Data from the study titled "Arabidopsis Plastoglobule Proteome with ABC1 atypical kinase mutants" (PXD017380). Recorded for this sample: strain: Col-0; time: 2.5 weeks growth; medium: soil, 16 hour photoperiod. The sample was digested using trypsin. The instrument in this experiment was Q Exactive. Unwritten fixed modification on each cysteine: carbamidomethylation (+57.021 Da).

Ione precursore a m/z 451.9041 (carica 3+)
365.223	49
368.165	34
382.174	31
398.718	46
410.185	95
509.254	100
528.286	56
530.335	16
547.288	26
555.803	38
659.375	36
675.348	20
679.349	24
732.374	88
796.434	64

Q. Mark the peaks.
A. {"y3+": 365.223, "y4+": 528.286, "y5+": 675.348, "y6+": 732.374, "b5+": 410.185, "b6+": 509.254, "b8+": 679.349, "int(GFY)": 368.165}

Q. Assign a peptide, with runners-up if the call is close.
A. {"SGGHAVIGFYFAK": "firm, 99%"}